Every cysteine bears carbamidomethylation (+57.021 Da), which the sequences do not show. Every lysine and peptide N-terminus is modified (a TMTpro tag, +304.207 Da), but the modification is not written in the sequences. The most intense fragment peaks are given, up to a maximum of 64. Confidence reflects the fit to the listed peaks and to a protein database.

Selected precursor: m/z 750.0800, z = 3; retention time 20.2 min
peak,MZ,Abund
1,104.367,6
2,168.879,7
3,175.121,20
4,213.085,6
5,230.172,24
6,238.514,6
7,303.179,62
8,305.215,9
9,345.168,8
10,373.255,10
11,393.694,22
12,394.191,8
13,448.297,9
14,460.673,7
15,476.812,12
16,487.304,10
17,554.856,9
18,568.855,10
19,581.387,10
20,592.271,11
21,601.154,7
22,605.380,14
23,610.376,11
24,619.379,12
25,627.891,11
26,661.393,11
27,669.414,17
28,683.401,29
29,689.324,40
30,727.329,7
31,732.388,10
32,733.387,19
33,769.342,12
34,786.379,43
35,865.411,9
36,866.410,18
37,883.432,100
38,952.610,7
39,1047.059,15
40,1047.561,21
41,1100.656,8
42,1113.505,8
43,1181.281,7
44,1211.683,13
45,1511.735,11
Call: KASGPSTQPPPSSDGAR - 0.99
Molecular formula: C83[13C]14H160N24[15N]4O32
Monoisotopic mass: 2247.2105 Da
Mass error: +3.4 ppm
Matched intensity: 63%
Backbone bonds with an ion: 11 of 16
Source protein: Inactive phospholipid phosphatase 7 (Plpp7, Q91WB2)
Order not fixed by the main ion series: A2-S3, P5-S6, S12-D14, G15-A16
Annotated peaks:
* 175.121 = y1
* 303.179 = y3
* 592.271 = y6
* 689.324 = y7
* 345.168 = y7 2+
* 786.379 = y8
* 393.694 = y8 2+
* 883.432 = y9
* 1511.735 = y16
* 448.297 = b3 2+
* 952.610 = b4
* 476.812 = b4 2+
* 568.855 = b6 2+
* 619.379 = b7 2+
* 683.401 = b8 2+
* 769.342 = y8-NH3
* 865.411 = y9-H2O
* 866.410 = y9-NH3
* 610.376 = b7-H2O 2+
* 305.215 = cleaved tag

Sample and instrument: This sample is of Mus musculus origin. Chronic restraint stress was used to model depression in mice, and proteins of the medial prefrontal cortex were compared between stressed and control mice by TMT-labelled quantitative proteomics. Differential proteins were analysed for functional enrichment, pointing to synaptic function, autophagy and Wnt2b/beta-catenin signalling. Sample details: material: medial prefrontal cortex. The digestion used trypsin. Acquired on Orbitrap Fusion Lumos.